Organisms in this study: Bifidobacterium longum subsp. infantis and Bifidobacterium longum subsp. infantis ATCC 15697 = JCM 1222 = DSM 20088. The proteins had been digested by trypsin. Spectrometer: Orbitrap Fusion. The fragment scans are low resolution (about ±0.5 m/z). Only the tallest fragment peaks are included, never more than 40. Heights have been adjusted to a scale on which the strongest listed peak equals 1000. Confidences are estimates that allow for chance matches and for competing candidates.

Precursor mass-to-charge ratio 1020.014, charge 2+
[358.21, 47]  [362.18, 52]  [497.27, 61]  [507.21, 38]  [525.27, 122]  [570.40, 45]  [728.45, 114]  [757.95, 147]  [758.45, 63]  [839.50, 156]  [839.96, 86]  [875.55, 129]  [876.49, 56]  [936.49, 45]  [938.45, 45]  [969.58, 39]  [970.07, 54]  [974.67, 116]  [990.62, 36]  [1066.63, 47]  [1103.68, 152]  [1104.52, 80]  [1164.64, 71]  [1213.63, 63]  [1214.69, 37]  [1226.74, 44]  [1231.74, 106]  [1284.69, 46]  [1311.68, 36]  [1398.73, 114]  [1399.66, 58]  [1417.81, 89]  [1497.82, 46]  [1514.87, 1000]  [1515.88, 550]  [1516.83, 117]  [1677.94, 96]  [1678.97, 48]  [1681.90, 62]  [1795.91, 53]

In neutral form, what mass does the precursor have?
The expression (m/z − 1.00728) × 2 evaluates to 2038.013 Da.

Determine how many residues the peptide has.
Number of residues: 17.

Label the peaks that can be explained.
y3 +NPK (358.21), y5 +LV (570.40), y7 +GT (728.45), y8 +F (875.55), y9 +V (974.67), y10 +E (1103.68), y11 +Q (1231.74), y12 +W (1417.81), y13 +P (1514.87), y13 2+ (757.95), y14 +Y (1677.94), y14 2+ (839.50), y16 2+ +PY (969.58), b3 +TPY (362.18), b4 +Y (525.27), b7 +PWQ (936.49), b9 +EV (1164.64), b10 +F (1311.68), b14 (1681.90), b15 +N (1795.91), y11-H2O (1213.63), y13-NH3 (1497.82), b4-H2O (507.21), a4 (497.27), y8 iso1 (876.49), y10 iso1 (1104.52), y13 iso1 (1515.88), y14 iso1 (1678.97)

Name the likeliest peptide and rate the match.
#1 TPYYPWQEVFGTLVNPK (secure, 99%)

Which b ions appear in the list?
b3, b4, b7, b9, b10, b14 and b15.

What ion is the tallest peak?
That peak, m/z 1514.87, is y13: the last 13 residues (PWQEVFGTLVNPK), charge 1+.